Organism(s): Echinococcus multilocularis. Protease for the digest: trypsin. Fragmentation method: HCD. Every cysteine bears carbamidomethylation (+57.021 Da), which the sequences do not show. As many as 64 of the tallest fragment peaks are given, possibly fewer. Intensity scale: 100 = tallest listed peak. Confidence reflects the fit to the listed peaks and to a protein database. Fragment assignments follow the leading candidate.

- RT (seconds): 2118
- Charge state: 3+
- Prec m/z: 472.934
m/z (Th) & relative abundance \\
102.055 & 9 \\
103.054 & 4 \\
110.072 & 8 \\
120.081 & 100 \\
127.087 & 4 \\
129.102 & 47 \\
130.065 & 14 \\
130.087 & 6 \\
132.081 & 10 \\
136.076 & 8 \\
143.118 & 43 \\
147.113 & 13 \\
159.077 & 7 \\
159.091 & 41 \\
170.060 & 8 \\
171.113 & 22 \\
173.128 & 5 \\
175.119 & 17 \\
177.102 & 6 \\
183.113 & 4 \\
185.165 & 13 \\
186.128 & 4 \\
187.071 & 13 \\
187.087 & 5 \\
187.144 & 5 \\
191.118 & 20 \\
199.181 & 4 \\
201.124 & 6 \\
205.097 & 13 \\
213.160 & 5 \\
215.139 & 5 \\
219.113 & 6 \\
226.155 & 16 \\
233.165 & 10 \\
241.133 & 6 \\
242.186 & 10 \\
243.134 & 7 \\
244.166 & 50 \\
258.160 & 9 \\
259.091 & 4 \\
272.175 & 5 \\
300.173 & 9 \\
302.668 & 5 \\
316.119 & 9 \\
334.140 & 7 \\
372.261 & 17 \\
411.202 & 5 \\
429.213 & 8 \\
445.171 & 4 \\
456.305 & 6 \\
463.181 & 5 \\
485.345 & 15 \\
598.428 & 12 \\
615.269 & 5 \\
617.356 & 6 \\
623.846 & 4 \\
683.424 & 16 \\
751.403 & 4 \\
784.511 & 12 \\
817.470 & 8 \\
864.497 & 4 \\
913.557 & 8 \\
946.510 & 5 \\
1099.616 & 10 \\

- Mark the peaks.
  {"147.11": "y1", "244.17": "y2", "372.26": "y3", "485.35": "y4", "598.43": "y5", "784.51": "y6", "913.56": "y7", "1099.62": "y9", "623.85": "y10++", "171.11": "b2", "129.10": "y1-H2O", "130.09": "y1-NH3", "226.16": "y2-H2O", "300.17": "b3-H2O", "143.12": "a2", "159.08": "int GE-CO", "177.10": "int FG-CO", "187.07": "int GE", "191.12": "int AF-CO", "205.10": "int FG", "219.11": "int AF", "242.19": "int LK", "259.09": "int EE", "334.14": "int FGE", "411.20": "int EWL-H2O", "429.21": "int EWL", "445.17": "int EEW", "463.18": "int FGEE", "102.06": "imm(E)", "120.08": "imm(F)", "159.09": "imm(W)"}

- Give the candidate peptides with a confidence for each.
  VAFGEEWLLKPK, probability 0.99

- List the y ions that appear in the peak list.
  y1, y2, y3, y4, y5, y6, y7, y9 and y10.

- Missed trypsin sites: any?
  No, none.